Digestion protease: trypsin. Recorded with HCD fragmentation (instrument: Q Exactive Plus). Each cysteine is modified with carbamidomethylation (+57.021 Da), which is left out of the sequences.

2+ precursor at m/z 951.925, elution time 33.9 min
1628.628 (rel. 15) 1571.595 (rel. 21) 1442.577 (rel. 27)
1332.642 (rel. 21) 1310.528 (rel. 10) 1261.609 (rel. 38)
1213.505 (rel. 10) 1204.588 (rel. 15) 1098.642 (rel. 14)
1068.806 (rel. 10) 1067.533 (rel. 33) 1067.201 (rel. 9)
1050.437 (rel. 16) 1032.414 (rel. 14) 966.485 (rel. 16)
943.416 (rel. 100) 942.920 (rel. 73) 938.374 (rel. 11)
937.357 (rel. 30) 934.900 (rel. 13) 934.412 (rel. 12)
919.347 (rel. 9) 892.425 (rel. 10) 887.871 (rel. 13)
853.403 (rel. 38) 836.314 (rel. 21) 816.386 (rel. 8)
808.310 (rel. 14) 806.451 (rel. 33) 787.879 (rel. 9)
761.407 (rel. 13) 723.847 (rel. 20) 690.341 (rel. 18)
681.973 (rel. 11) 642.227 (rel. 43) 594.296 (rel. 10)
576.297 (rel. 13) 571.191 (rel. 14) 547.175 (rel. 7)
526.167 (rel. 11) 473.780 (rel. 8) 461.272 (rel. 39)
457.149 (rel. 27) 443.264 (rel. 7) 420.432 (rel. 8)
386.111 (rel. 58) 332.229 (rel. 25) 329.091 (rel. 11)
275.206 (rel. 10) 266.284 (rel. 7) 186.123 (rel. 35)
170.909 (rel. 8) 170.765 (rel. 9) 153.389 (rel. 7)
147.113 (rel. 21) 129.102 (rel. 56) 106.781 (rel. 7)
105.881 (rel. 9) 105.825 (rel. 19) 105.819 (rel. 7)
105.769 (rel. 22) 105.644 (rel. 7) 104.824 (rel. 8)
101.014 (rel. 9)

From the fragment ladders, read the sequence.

Given a precursor m/z of 951.925 and a charge of 2+, the neutral mass equals 1901.835 Da.

y ladder, starting at 19.018 for water plus a proton, read from the C-terminus:
y1 147.113: +128.095 = K
y2 275.206: +128.093 = K
y3 332.229: +57.023 = G
y4 461.272: +129.043 = E
y5 576.297: +115.025 = D
y6 690.341: +114.044 = N
y7 853.403: +163.062 = Y
y8 966.485: +113.082 = L/I
y9 1067.533: +101.048 = T
y10 1204.588: +137.055 = H
y11 1261.609: +57.021 = G
y12 1332.642: +71.033 = A
Whole peptide (MH+) minus the last y ion: 570.20 = a gap of unknown composition

b fragments, read from the N-terminus, starting with one proton (1.007):
b ion 329.091: +328.084 = a gap of unknown composition
b ion 386.111: +57.020 = G
b ion 457.149: +71.038 = A
b ion 571.191: +114.042 = N
b ion 642.227: +71.036 = A
b ion 836.314: +194.087 = a mass that would fit G + H, or P + P
b ion 937.357: +101.043 = T
b ion 1050.437: +113.080 = L/I
b ion 1213.505: +163.068 = Y
b ion 1442.577: +229.072 = a mass that would fit D + N
b ion 1628.628: +186.051 = a mass that would fit A + D, or E + G
From the final b ion to the full peptide (MH+, water subtracted): 256.20 = perhaps K + K

These steps get as far as <328.084>GANAGHTLYNDEGKK, leaving the gaps open. L = Leu or Ile.

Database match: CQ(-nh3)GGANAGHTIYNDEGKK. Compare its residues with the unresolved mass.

328.084: C(cam)Q(-nh3)G, 328.084 by calculation
Total: 1901.833 Da calculated, 1901.835 Da from the precursor.

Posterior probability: 90%
Peak annotations: 129.10 (y1-H2O), 147.11 (y1), 186.12 (GK internal), 275.21 (y2), 329.09 (b3), 332.23 (y3), 386.11 (b4), 443.26 (y4-H2O), 457.15 (b5), 461.27 (y4), 571.19 (b6), 576.30 (y5), 594.30 (y10-NH3++), 642.23 (b7), 690.34 (y6), 723.85 (y13++), 787.88 (y15++), 808.31 (a9), 816.39 (y16++), 836.31 (b9), 853.40 (y7), 919.35 (b10-H2O), 937.36 (b10), 942.92 (p-H2O++), 943.42 (p-NH3++), 966.49 (y8), 1032.41 (b11-H2O), 1050.44 (b11), 1067.53 (y9), 1204.59 (y10), 1213.51 (b12), 1261.61 (y11), 1310.53 (b13-NH3), 1332.64 (y12), 1442.58 (b14), 1571.60 (b15), 1628.63 (b16)